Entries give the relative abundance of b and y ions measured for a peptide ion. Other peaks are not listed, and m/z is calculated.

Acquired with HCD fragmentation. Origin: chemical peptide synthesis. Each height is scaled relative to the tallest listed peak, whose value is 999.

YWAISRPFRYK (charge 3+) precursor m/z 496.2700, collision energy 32
  m=147.11 i=20 = y1+
  m=350.15 i=70 = b2+
  m=477.27 i=40 = y7++
  m=533.81 i=110 = y8++
  m=569.33 i=999 = y9++
  m=662.37 i=340 = y10++
  m=710.40 i=40 = y5+

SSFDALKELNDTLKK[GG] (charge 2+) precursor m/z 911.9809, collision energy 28
  m=175.07 i=120 = b2+
  m=261.16 i=879 = y1+
  m=389.25 i=889 = y2+
  m=437.17 i=180 = b4+
  m=502.33 i=270 = y3+
  m=508.20 i=400 = b5+
  m=601.84 i=90 = y9++
  m=603.38 i=400 = y4+
  m=621.29 i=350 = b6+
  m=658.38 i=110 = y10++
  m=693.90 i=300 = y11++
  m=718.41 i=220 = y5+
  m=751.41 i=240 = y12++
  m=824.95 i=280 = y13++
  m=832.45 i=519 = y6+
  m=868.46 i=200 = y14++
  m=878.43 i=430 = b8+
  m=945.54 i=549 = y7+
  m=991.51 i=290 = b9+
  m=1074.58 i=739 = y8+
  m=1105.55 i=170 = b10+
  m=1202.67 i=999 = y9+
  m=1220.58 i=340 = b11+
  m=1315.76 i=230 = y10+
  m=1321.63 i=140 = b12+
  m=1434.71 i=340 = b13+
  m=1562.81 i=250 = b14+

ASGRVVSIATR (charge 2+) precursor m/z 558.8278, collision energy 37
  m=159.08 i=210 = b2+
  m=175.12 i=999 = y1+
  m=216.10 i=20 = b3+
  m=276.17 i=110 = y2+
  m=285.67 i=20 = b6++
  m=329.19 i=50 = b7++
  m=347.20 i=180 = y3+
  m=372.20 i=340 = b4+
  m=385.73 i=40 = b8++
  m=421.25 i=20 = b9++
  m=451.28 i=50 = y8++
  m=460.29 i=140 = y4+
  m=471.27 i=80 = b5+
  m=471.77 i=40 = b10++
  m=479.79 i=130 = y9++
  m=523.31 i=70 = y10++
  m=547.32 i=789 = y5+
  m=570.34 i=130 = b6+
  m=646.39 i=909 = y6+
  m=657.37 i=390 = b7+
  m=745.46 i=879 = y7+
  m=770.45 i=370 = b8+
  m=841.49 i=490 = b9+
  m=942.54 i=320 = b10+

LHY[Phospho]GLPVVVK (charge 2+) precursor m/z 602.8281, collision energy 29
  m=147.11 i=480 = y1+
  m=246.18 i=619 = y2+
  m=251.15 i=669 = b2+
  m=345.25 i=260 = y3+
  m=381.17 i=150 = b6++
  m=430.71 i=110 = b7++
  m=480.24 i=80 = b8++
  m=494.18 i=300 = b3+
  m=541.37 i=240 = y5+
  m=546.29 i=999 = y9++
  m=551.20 i=150 = b4+
  m=664.29 i=709 = b5+
  m=711.48 i=270 = y7+
  m=860.41 i=719 = b7+
  m=954.51 i=649 = y8+
  m=959.48 i=639 = b8+
  m=1058.54 i=230 = b9+